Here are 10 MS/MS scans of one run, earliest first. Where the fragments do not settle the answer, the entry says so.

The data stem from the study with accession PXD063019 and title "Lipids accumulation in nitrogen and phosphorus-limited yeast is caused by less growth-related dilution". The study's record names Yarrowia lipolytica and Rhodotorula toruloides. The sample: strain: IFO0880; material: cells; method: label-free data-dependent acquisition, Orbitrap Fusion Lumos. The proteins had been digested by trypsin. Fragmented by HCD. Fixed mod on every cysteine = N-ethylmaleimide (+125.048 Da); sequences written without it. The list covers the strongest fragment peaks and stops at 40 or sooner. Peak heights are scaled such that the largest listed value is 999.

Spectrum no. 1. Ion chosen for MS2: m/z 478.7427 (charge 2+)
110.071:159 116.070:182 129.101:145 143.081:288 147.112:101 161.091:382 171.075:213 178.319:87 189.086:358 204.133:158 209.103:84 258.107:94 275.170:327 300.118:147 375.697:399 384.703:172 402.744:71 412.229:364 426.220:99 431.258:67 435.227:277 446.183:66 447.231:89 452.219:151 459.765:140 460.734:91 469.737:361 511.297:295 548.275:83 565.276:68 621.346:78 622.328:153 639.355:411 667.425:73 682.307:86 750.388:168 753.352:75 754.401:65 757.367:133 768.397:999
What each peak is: 768.397 (y7) | 639.355 (y6) | 375.697 (y7-H2O 2+) | 161.091 (a2) | 412.229 (y4) | 469.737 (prec-H2O 2+) | 189.086 (b2) | 275.170 (y3) | 511.297 (y5) | 435.227 (y8 2+) | 171.075 (b2-H2O) | 384.703 (y7 2+) | 750.388 (y7-H2O) | 110.071 (imm(H)) | 204.133 (y2) | 622.328 (y6-NH3) | 300.118 (b3-H2O) | 129.101 (y1-H2O) | 147.112 (y1) | 426.220 (y8-H2O 2+) | 258.107 (internal EQ) | 682.307 (b6) | 209.103 (internal HA) | 753.352 (b7) | 446.183 (b4)
Likeliest peptide: STEQVHAGK
ID confidence: firm, 99%
Calculated mass: 955.4723 Da
Bonds covered: 8 of 8
Cleavage: one end was not made by the enzyme

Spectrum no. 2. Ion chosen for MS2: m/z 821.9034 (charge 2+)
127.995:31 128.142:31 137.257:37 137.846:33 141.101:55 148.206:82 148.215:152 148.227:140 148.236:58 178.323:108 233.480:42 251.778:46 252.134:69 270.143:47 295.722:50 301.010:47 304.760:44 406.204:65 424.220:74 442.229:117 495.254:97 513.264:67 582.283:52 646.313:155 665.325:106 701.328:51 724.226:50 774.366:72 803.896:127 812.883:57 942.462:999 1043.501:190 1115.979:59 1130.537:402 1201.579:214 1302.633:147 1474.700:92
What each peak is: 942.462 (y10) | 1130.537 (y12) | 1201.579 (y13) | 1043.501 (y11) | 646.313 (y6) | 1302.633 (y14) | 442.229 (b5) | 495.254 (b6-H2O) | 1474.700 (y16) | 424.220 (b5-H2O) | 774.366 (y8) | 252.134 (b3-H2O) | 513.264 (b6) | 812.883 (prec-H2O 2+) | 141.101 (a2) | 582.283 (b7-H2O) | 270.143 (b3)
Likeliest peptide: APTATASTPAGAPEASSR
ID confidence: firm, 99%
Calculated mass: 1641.7958 Da
Bonds covered: 9 of 17
Species: Rhodotorula toruloides
Cleavage: one end was not made by the enzyme

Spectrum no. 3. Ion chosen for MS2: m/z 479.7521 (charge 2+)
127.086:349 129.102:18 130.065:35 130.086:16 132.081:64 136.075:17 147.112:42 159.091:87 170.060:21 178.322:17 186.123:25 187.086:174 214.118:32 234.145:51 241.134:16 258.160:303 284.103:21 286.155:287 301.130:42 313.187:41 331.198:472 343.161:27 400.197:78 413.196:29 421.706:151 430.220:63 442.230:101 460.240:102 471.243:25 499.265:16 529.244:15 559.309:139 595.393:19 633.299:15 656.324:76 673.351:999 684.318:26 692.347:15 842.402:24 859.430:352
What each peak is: 673.351 (y6) | 331.198 (y3) | 859.430 (y7) | 258.160 (a2) | 286.155 (b2) | 421.706 (y7-NH3 2+) | 559.309 (y5) | 460.240 (y4) | 442.230 (y4-H2O) | 159.091 (imm(W)) | 400.197 (b3) | 656.324 (y6-NH3) | 430.220 (y7 2+) | 234.145 (y2) | 301.130 (internal WN) | 147.112 (y1) | 313.187 (y3-H2O) | 214.118 (internal NV) | 343.161 (internal NVE) | 186.123 (internal NV-CO) | 471.243 (prec-NH3 2+) | 842.402 (y7-NH3) | 129.102 (y1-H2O) | 130.086 (y1-NH3) | 499.265 (b4) | 529.244 (internal WNVE)
Likeliest peptide: VWNVEPSK
ID confidence: firm, 99%
Calculated mass: 957.4920 Da
Bonds covered: 7 of 7

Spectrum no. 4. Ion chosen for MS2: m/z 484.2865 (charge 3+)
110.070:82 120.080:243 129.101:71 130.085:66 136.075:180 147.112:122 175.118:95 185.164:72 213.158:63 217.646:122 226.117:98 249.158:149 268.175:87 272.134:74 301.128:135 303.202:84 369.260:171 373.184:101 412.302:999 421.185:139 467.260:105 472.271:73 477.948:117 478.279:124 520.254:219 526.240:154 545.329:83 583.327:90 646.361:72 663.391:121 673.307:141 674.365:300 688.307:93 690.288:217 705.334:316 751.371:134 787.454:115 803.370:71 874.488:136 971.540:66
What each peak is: 674.365 (y6) | 874.488 (y8) | 478.279 (prec-NH3 3+) | 147.112 (y1) | 663.391 (b6) | 477.948 (prec-H2O 3+) | 787.454 (y7) | 583.327 (y11 2+) | 268.175 (b2-NH3) | 303.202 (y3) | 545.329 (y5) | 646.361 (b6-NH3) | 129.101 (y1-H2O) | 130.085 (y1-NH3) | 971.540 (y9)
Likeliest peptide: KRPPPSIEELGVK via the M+1 peak
ID confidence: firm, 99%
Calculated mass: 1448.8351 Da
Bonds covered: 8 of 12

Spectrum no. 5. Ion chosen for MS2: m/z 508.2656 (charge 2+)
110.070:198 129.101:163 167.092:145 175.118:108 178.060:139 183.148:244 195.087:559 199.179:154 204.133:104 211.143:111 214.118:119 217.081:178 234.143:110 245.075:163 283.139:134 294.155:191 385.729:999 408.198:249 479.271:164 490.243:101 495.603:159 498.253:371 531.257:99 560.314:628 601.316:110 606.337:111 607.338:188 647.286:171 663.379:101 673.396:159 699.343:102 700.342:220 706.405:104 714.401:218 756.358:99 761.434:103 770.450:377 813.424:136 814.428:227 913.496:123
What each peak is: 385.729 (y8 2+) | 560.314 (y6) | 770.450 (y8) | 217.081 (a2) | 245.075 (b2) | 673.396 (y7) | 175.118 (y1)
Likeliest peptide: DEPLGASGLR via the M+1 peak
ID confidence: tentative, 40%
Other possibilities: DEPIGASGLR via the M+1 peak (tentative, 40%)

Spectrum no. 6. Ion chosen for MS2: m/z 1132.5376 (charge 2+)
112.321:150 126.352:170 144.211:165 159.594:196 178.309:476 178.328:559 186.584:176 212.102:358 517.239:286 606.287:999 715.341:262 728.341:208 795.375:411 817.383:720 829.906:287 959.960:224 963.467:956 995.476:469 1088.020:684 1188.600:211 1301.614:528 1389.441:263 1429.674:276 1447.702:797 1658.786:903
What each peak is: 606.287 (y6) | 963.467 (b10) | 1658.786 (b18) | 1447.702 (b16) | 817.383 (y8) | 1088.020 (b23 2+) | 1301.614 (y14) | 995.476 (b21 2+) | 795.375 (b8) | 212.102 (internal PN) | 829.906 (b18 2+) | 517.239 (internal PYANA) | 1429.674 (b16-H2O) | 715.341 (b16-H2O 2+) | 959.960 (b20 2+) | 1188.600 (b13)
Likeliest peptide: TPYHPGAAPAPGAGTTPNPYANAA
ID confidence: good, 90%
Calculated mass: 2263.0658 Da
Bonds covered: 8 of 23
Cleavage: one end was not made by the enzyme

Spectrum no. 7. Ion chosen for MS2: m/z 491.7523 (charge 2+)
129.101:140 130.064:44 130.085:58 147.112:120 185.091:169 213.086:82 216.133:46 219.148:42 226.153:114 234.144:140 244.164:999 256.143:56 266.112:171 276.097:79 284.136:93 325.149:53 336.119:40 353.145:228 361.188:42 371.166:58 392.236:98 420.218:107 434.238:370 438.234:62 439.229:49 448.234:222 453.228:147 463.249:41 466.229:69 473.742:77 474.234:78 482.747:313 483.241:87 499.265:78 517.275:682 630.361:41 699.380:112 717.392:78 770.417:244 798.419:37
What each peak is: 517.275 (y4) | 434.238 (y8 2+) | 482.747 (prec-H2O 2+) | 770.417 (y7) | 353.145 (b4) | 266.112 (b3-H2O) | 185.091 (a2) | 129.101 (y1-H2O) | 234.144 (y2) | 147.112 (y1) | 699.380 (y6) | 420.218 (y3) | 284.136 (internal PW) | 483.241 (prec-NH3 2+) | 213.086 (b2) | 499.265 (y4-H2O) | 466.229 (b5) | 438.234 (a5) | 130.085 (y1-NH3) | 256.143 (internal PW-CO) | 325.149 (a4) | 216.133 (y2-H2O) | 630.361 (y5)
Likeliest peptide: DPAS[-18.0106]IPWSK
ID confidence: fair, 75%

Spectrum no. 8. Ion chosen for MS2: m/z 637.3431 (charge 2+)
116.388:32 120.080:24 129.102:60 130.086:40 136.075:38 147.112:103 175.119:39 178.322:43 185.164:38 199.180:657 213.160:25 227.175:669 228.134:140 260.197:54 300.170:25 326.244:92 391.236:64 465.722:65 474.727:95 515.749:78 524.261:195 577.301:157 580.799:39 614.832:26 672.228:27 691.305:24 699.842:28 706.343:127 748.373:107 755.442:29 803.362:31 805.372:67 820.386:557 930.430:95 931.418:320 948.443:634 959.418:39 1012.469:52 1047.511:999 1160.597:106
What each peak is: 1047.511 (y9) | 227.175 (b2) | 199.180 (a2) | 948.443 (y8) | 820.386 (y7) | 931.418 (y8-NH3) | 524.261 (y9 2+) | 577.301 (y5) | 228.134 (internal VQ) | 706.343 (y6) | 1160.597 (y10) | 147.112 (y1) | 474.727 (y8 2+) | 930.430 (y8-H2O) | 326.244 (b3) | 515.749 (y9-NH3 2+) | 465.722 (y8-H2O 2+) | 391.236 (y3) | 129.102 (y1-H2O) | 260.197 (y2) | 130.086 (y1-NH3) | 580.799 (y10 2+) | 185.164 (internal LV-CO) | 803.362 (y7-NH3) | 213.160 (internal LV)
Likeliest peptide: LLVQNQ[+0.9840]GEMLK
ID confidence: firm, 98%
Calculated mass: 1272.6748 Da
Bonds covered: 9 of 10

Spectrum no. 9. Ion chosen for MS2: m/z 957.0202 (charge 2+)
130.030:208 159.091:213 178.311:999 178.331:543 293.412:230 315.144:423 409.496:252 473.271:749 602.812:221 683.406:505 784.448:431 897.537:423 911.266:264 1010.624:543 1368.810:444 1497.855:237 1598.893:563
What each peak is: 473.271 (y5) | 1598.893 (y16) | 1010.624 (y10) | 683.406 (y7) | 1368.810 (y14) | 784.448 (y8) | 897.537 (y9) | 315.144 (b2) | 1497.855 (y15) | 159.091 (imm(W))
Likeliest peptide: WQTETGSIIITPLPGATK
ID confidence: good, 90%
Calculated mass: 1912.0306 Da
Bonds covered: 8 of 17
Cleavage: one end was not made by the enzyme

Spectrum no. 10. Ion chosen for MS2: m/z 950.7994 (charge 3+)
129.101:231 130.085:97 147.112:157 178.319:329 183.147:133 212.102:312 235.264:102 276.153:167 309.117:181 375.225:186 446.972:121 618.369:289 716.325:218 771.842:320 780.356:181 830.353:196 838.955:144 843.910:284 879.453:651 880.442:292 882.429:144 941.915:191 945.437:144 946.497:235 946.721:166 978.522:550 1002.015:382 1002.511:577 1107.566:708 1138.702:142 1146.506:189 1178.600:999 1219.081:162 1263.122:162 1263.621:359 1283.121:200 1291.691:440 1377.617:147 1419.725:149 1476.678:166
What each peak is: 1178.600 (y10) | 1107.566 (y9) | 879.453 (y7) | 1002.511 (y17-NH3 2+) | 978.522 (y8) | 1291.691 (y11) | 1002.015 (y17-H2O 2+) | 1263.621 (y22 2+ isotope) | 771.842 (b14-NH3 2+) | 212.102 (b2) | 129.101 (y1-H2O) | 716.325 (b13 2+) | 830.353 (b8) | 375.225 (y3) | 780.356 (b14 2+) | 309.117 (b3-NH3) | 276.153 (y2) | 1263.122 (y22 2+) | 147.112 (y1) | 1419.725 (y12) | 130.085 (y1-NH3)
Likeliest peptide: NPNSDSSKW[+15.9949]LTGQQLAEVYNNLVEK
ID confidence: fair, 65%